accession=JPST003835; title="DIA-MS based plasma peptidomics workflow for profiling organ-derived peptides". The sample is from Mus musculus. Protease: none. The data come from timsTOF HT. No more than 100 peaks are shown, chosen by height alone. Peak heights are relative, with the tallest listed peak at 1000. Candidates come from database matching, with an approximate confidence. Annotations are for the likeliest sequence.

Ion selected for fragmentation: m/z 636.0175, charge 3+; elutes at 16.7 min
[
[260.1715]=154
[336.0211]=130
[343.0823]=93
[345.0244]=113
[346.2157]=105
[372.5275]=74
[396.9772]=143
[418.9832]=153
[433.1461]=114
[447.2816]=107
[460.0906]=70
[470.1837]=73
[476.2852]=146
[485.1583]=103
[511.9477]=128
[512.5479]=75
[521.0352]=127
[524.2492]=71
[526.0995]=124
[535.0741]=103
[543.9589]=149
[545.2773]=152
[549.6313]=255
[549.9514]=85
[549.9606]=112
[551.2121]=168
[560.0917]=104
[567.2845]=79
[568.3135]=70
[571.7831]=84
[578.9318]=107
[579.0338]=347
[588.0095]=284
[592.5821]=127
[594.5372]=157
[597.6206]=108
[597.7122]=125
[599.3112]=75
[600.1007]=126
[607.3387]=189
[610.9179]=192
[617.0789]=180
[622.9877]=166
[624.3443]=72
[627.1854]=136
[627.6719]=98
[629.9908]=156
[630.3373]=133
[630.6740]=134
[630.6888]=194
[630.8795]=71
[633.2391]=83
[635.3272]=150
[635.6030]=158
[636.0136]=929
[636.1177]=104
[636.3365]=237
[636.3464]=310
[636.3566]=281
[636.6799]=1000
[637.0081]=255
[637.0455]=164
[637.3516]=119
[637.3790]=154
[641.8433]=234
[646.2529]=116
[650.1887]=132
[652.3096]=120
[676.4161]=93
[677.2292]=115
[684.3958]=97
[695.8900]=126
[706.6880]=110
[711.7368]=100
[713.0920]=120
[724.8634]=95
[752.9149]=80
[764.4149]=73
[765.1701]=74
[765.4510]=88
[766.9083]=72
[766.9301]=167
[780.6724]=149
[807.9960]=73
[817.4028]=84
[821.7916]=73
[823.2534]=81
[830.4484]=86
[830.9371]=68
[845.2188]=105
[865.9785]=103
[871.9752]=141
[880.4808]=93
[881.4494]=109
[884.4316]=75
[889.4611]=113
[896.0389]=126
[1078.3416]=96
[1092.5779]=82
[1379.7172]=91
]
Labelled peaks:
- y5, 624.3443
- y7 +EM, 884.4316
- y15(2+), 889.4611
- b7, 765.4510
- b8(2+) +K, 447.2816
- b11(2+) +EEM, 641.8433
- b13(2+) +IH, 766.9083
- b15(2+) +NL, 880.4808
- b6-H2O, 676.4161
- b15-NH3(2+), 871.9752
- parent-NH3(3+), 630.3373
- parent(3+), 636.0136
- parent-NH3(3+)+i, 630.6740
- parent(3+)+i, 636.3464
Putative peptide: KTTHLIAKEEMIHNLQ [90%]
Molecular formula: C83H140N24O25S | Monoisotopic mass: 1905.0142 Da | Matched intensity: 18% | Protein match: 26S proteasome non-ATPase regulatory subunit 12 (Psmd12, Q9D8W5) | Position in protein: 441-456 | Species: Mus musculus | Measured neutral mass: 1905.031 Da